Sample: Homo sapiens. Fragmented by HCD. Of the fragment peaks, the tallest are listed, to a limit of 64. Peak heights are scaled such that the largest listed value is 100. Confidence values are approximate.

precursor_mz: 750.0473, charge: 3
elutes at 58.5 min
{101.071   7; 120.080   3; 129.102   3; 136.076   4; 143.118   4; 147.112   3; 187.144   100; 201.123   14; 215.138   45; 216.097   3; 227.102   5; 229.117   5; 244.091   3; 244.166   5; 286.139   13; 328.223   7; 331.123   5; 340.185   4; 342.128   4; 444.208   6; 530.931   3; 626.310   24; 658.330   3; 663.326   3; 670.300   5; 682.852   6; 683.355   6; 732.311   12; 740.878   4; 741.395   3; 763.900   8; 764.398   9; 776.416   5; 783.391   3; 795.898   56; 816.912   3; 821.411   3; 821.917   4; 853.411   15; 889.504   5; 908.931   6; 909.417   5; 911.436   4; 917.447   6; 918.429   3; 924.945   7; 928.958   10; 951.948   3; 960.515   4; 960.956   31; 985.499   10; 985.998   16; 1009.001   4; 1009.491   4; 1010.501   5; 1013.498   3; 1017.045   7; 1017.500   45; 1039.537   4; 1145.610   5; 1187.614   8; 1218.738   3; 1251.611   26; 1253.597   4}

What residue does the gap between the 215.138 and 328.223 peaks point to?
It works out to 113.085, which fits leucine or isoleucine (L/I) (residue mass 113.084).

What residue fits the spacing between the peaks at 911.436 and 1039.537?
Peak-to-peak difference 128.101; matches lysine (K), residue mass 128.095.

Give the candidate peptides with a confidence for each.
TILSQDPELPDKNM[+15.9949]FTINR (99%)

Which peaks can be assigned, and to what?
immonium Q at 101.071, immonium F at 120.080, a2+ at 187.144, internal-LS at 201.123, b2+ at 215.138, internal-SQ at 216.097, internal-PE at 227.102, internal-QD at 244.091, b3+ at 328.223, internal-SQD at 331.123, internal-PEL at 340.185, internal-DPE at 342.128, internal-LSQD at 444.208, y10++ at 626.310, y11++ at 682.852, y11++ iso1 at 683.355, y13-CH4SO++ at 763.900, y13-CH4SO++ iso1 at 764.398, y13++ at 795.898, y14-CH4SO++ at 821.411, y14-CH4SO++ iso1 at 821.917, y14++ at 853.411, y15-NH3++ at 908.931, y7+ at 911.436, y15++ at 917.447, y16-CH4SO++ at 928.958, y16-H2O++ at 951.948, y16++ at 960.956, y17-CH4SO++ at 985.499, y17-CH4SO++ iso1 at 985.998, y17++ at 1017.500, y8+ at 1039.537, y10-CH4SO+ at 1187.614, y10+ at 1251.611